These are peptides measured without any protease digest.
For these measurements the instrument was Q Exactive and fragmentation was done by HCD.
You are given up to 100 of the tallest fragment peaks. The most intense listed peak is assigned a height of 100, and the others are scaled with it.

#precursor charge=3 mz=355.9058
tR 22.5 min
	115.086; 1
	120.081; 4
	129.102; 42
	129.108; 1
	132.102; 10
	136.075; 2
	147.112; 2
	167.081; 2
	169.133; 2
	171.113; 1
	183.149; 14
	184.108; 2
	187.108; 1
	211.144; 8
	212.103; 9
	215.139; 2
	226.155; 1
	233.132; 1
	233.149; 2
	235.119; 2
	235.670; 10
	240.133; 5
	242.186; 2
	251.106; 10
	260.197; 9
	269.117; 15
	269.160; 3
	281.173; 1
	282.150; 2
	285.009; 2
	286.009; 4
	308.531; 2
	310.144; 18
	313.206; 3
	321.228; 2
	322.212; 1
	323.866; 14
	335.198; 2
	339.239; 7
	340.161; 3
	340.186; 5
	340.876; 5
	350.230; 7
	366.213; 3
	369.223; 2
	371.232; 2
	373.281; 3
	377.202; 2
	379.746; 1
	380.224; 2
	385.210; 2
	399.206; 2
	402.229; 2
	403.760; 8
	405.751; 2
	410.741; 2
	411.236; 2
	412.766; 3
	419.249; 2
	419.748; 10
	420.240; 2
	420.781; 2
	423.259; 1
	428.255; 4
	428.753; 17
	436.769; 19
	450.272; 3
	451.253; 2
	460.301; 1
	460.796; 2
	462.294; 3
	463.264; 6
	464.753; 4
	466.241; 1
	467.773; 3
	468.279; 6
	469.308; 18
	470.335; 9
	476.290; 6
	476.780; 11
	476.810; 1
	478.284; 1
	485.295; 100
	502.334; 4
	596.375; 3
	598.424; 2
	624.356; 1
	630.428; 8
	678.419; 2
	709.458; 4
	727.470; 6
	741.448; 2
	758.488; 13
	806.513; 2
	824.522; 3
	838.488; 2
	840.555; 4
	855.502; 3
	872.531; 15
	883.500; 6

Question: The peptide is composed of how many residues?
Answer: 9 residues.

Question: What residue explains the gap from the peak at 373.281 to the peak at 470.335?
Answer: The gap is 97.054, which matches proline (P), residue mass 97.053.

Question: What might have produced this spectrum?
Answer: KPLEKPLKL
How sure: 0.99
Other possibilities: -

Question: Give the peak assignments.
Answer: 132.102 [y1] | 226.155 [b2] | 235.670 [y4++] | 242.186 [y2-H2O] | 260.197 [y2] | 313.206 [y8+++] | 321.228 [b3-H2O] | 322.212 [b3-NH3] | 339.239 [b3] | 340.186 [int PLE] | 350.230 [prec-NH3+++] | 373.281 [y3] | 403.760 [b7++] | 420.781 [y7++] | 450.272 [b4-H2O] | 451.253 [b4-NH3] | 460.301 [y8-H2O++] | 460.796 [y8-NH3++] | 468.279 [b4] | 469.308 [y8++] | 470.335 [y4] | 596.375 [b5] | 598.424 [y5] | 678.419 [int PLEKPL] | 709.458 [y6-H2O] | 727.470 [y6] | 806.513 [b7] | 840.555 [y7]